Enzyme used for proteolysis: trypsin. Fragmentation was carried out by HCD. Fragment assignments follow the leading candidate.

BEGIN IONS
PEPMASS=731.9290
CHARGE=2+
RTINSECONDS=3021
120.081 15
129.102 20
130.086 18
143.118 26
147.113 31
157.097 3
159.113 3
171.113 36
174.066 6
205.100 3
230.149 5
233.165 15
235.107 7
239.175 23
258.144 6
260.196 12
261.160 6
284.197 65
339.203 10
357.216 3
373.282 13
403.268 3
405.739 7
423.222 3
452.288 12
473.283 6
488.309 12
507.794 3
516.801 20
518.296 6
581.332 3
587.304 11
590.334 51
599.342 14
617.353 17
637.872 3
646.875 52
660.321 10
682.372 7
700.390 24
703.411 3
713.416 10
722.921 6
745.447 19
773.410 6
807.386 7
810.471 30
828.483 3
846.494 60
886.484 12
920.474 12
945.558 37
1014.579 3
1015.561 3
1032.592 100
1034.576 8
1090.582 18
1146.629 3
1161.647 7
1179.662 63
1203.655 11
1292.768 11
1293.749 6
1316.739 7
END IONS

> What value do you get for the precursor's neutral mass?
The expression (m/z − 1.00728) × 2 evaluates to 1461.843 Da.

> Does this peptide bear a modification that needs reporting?
Yes. On the peptide: deamidation on Q9.

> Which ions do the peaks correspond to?
120.081	immonium F
129.102	y1-H2O
130.086	y1-NH3
143.118	a2
147.113	y1
171.113	b2
230.149	TK internal
233.165	LF-CO internal
235.107	FS internal
258.144	KQ(deam) internal
260.196	y2
261.160	LF internal
284.197	b3
373.282	y3
473.283	y8^2
488.309	y4
507.794	y9-H2O^2
516.801	y9^2
518.296	b5
581.332	y10-H2O^2
590.334	y10^2
599.342	y5-H2O
617.353	y5
637.872	y11-H2O^2
646.875	y11^2
703.411	y12^2
722.921	precursor-H2O^2
745.447	y6
846.494	b8
945.558	y8
1014.579	y9-H2O
1015.561	y9-NH3
1032.592	y9
1090.582	b10
1161.647	y10-H2O
1179.662	y10
1203.655	b11
1316.739	b12

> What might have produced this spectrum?
GLLFSVTKQ(deam)DLLK
Conf.: high
Other contenders: none